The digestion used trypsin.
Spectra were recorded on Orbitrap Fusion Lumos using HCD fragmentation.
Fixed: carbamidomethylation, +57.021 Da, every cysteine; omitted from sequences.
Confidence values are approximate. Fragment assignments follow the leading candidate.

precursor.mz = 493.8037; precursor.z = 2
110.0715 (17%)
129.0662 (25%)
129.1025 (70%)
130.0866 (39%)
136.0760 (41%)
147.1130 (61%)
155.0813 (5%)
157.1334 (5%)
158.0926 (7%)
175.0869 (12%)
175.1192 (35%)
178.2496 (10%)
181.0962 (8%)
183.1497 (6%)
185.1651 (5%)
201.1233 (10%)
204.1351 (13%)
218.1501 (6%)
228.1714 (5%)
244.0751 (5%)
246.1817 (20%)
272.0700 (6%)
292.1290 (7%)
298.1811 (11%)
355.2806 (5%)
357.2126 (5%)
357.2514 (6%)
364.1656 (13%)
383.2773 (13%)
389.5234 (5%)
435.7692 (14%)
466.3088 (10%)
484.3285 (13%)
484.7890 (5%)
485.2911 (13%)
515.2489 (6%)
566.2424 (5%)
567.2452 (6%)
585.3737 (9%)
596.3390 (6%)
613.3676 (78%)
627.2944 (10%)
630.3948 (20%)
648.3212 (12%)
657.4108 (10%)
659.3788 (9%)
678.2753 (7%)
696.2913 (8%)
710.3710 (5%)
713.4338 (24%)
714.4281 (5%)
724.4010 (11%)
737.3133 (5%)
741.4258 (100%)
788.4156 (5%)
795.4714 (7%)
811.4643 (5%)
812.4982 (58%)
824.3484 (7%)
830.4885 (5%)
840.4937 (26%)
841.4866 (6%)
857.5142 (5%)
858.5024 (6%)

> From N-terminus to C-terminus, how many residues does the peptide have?
Length: 8 residues.

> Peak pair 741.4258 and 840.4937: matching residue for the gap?
A difference of 99.0679 is observed; it matches valine (V), residue mass 99.0684.

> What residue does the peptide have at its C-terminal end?
The residue is lysine (K).

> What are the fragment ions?
147.11 y1 +K, 246.18 y2 +V, 383.28 b3 +RLI, 484.33 b4 +T, 613.37 b5 +E, 741.43 b6 +Q, 840.49 b7 +V, 129.10 y1-H2O, 130.09 y1-NH3, 228.17 y2-H2O, 357.21 y3-NH3, 596.34 b5-NH3, 298.18 b5-H2O^2, 724.40 b6-NH3, 355.28 a3, 585.37 a5, 713.43 a6, 812.50 a7, 485.29 p-NH3^2

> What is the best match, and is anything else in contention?
RLITEQVK [99%]

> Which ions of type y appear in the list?
y1 and y2.

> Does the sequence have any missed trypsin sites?
Cleavage did not occur after R1; the total is 1.